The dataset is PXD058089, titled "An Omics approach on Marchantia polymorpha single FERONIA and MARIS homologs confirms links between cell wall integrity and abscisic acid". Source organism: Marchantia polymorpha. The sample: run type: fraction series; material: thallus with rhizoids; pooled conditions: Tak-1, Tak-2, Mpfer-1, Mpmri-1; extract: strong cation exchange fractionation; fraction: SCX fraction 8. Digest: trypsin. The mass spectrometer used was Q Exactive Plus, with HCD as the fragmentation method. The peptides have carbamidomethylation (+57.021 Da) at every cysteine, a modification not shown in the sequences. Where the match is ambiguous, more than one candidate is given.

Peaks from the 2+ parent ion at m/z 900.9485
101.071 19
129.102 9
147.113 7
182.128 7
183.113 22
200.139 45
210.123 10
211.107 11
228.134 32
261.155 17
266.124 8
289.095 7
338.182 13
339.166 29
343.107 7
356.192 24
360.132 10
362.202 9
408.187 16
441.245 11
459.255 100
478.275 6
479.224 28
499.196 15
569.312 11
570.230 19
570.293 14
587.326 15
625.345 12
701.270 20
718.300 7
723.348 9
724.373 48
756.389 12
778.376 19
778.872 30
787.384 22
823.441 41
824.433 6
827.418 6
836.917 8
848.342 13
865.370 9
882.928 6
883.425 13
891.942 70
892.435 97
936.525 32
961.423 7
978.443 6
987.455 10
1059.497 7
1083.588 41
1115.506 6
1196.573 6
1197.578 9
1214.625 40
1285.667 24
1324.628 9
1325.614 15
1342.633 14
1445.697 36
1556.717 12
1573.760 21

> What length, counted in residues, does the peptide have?
15 amino acid residues.

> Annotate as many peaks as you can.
{"y1": 147.11, "y2": 261.16, "y3": 362.20, "y4": 459.26, "y6": 724.37, "y7": 823.44, "y8": 936.53, "y9": 1083.59, "y10": 1214.63, "y11": 1285.67, "y12": 1445.70, "y12++": 723.35, "y13": 1573.76, "y13++": 787.38, "y14++": 836.92, "b2": 228.13, "b3": 356.19, "b6": 718.30, "b7": 865.37, "b8": 978.44, "b11": 1342.63, "y1-H2O": 129.10, "y4-H2O": 441.25, "y13-H2O++": 778.38, "y13-NH3++": 778.87, "b2-H2O": 210.12, "b2-NH3": 211.11, "b3-H2O": 338.18, "b3-NH3": 339.17, "b4-NH3": 499.20, "b5-NH3": 570.23, "b6-NH3": 701.27, "b7-NH3": 848.34, "b8-NH3": 961.42, "b10-H2O": 1196.57, "b11-H2O": 1324.63, "b11-NH3": 1325.61, "a1": 101.07, "a2": 200.14, "prec-H2O++": 891.94, "prec-NH3++": 892.44, "int HQ": 266.12, "int QC": 289.10, "int QCA": 360.13, "int IVHQ": 478.28}

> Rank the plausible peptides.
  QVQCAMFIVHQPTNK | 0.99